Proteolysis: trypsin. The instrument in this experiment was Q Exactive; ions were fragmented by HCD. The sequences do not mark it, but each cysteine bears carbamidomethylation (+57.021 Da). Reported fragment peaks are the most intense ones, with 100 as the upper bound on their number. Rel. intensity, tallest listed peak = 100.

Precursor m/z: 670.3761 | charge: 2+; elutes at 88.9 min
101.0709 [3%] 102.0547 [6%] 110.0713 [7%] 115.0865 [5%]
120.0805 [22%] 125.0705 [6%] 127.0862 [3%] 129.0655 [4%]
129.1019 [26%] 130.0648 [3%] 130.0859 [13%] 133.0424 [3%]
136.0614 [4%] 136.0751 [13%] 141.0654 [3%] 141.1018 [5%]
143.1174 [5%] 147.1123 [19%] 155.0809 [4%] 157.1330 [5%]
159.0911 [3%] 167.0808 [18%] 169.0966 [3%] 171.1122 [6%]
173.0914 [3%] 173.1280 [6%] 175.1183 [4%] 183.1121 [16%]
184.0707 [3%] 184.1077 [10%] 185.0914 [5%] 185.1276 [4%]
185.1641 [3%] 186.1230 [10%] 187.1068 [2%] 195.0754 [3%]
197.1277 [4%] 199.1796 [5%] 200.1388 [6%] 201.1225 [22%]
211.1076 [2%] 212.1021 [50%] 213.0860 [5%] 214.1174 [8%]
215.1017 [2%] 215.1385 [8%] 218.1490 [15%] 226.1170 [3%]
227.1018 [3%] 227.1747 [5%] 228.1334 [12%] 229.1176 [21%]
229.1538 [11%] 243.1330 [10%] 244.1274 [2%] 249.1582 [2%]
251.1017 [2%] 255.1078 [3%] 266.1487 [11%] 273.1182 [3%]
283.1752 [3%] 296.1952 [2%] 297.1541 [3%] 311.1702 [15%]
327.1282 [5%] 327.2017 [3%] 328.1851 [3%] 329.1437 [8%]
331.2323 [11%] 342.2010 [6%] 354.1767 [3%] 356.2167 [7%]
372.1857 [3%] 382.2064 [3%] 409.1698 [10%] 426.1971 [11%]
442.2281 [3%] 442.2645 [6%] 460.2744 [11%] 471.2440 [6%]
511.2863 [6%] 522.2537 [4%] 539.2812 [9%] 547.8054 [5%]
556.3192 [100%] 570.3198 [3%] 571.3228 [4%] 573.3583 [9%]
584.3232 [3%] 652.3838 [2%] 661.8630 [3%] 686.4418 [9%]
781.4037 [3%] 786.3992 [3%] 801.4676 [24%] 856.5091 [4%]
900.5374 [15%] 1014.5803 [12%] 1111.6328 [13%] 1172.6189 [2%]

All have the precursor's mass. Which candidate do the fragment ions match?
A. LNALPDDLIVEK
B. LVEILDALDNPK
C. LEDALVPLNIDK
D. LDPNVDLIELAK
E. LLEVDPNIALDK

(D)
How many b and y ions match? 2 for A, 2 for B, 2 for C, 13 for D and 5 for E.

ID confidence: 0.99
Annotation: 102.05: immonium E, 129.10: y_1-H2O+, 130.09: y_1-NH3+, 147.11: y_1+, 200.14: y_2-H2O+, 201.12: a_2+, 211.11: b_2-H2O+, 218.15: y_2+, 229.12: b_2+, 311.17: internal PNV, 327.13: internal DPN, 328.19: internal VDL, 329.14: internal NVD, 331.23: y_3+, 342.20: internal DLI, 356.22: internal LIE, 426.20: internal DPNV, 442.23: internal NVDL, 442.26: y_4-H2O+, 460.27: y_4+, 471.24: internal DLIE, 511.29: a_5+, 522.25: b_5-NH3+, 539.28: b_5+, 547.81: y_10-NH3++, 556.32: y_10++, 573.36: y_5+, 661.86: precursor-NH3++, 686.44: y_6+, 801.47: y_7+, 900.54: y_8+, 1014.58: y_9+, 1111.63: y_10+